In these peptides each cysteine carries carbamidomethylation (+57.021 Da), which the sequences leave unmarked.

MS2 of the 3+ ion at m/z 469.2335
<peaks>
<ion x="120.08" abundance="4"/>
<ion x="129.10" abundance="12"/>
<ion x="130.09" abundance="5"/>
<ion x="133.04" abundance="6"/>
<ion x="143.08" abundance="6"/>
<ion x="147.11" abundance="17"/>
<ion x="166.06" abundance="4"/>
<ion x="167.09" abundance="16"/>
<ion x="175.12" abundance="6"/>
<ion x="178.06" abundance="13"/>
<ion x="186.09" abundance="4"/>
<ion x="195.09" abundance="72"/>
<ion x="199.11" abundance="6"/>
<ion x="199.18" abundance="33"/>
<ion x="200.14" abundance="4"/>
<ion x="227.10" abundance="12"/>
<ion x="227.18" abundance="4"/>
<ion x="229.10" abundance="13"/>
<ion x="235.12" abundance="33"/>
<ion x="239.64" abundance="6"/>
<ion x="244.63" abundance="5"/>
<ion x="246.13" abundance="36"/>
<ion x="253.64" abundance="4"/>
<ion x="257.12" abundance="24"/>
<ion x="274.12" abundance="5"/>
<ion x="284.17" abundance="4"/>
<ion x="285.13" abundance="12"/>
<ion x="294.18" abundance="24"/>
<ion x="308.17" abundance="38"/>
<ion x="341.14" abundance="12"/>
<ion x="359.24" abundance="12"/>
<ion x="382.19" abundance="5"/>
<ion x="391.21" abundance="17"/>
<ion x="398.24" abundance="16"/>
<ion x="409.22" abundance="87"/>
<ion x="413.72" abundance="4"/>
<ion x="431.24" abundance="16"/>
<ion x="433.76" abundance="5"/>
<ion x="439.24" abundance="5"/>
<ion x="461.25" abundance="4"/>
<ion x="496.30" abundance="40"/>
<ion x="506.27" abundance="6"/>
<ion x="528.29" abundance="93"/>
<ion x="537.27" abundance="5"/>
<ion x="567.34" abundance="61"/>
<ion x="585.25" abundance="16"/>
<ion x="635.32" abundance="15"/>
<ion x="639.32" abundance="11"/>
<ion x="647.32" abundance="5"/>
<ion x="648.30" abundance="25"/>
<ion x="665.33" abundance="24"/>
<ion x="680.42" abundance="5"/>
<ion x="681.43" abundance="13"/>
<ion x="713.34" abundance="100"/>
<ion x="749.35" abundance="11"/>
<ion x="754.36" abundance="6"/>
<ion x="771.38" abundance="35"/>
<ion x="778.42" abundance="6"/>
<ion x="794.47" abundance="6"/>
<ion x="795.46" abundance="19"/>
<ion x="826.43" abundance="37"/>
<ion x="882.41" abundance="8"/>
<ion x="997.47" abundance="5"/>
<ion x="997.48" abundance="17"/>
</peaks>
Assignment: GHITPENEPHFK
Confidence: 99%
Competing matches: none
Modified residues: none | Precursor mass error: +0.0 ppm | Explained intensity: 51% | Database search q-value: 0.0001 | Protein: Uncharacterized protein YJR142W (LOC113495476, A0A7E5VPF4) | Protein positions: 291-302 | Protein's organism: Trichoplusia ni | Measured neutral mass: 1404.679 Da
Fragment assignments:
147.11,y1 +K
294.18,y2 +F
431.24,y3 +H
528.29,y4 +P
771.38,y6 +NE
997.48,y8 +PE
195.09,b2 +GH
308.17,b3 +I
409.22,b4 +T
506.27,b5 +P
253.64,b5++
635.32,b6 +E
749.35,b7 +N
129.10,y1-H2O
130.09,y1-NH3
639.32,y5-H2O
754.36,y6-NH3
882.41,y7-H2O
391.21,b4-H2O
244.63,b5-H2O++
167.09,a2
199.11,int. TP
227.10,int. PE
235.12,int. PH
285.13,int. HF
341.14,int. PEN
382.19,int. PHF
120.08,immonium F

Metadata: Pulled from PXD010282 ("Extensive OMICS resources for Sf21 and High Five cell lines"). Organisms in this study: Spodoptera frugiperda and Trichoplusia ni. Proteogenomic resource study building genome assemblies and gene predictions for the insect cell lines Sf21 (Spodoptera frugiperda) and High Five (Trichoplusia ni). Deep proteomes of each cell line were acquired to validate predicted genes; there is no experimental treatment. Experimental condition: strain: High Five; material: cells; extract: tryptic peptides, high pH reversed-phase prefractionated; method: MaxQuant Andromeda peak list, HCD FTMS. Proteins were proteolysed with trypsin. Charge deconvolution was applied to those fragments whose charge was readable.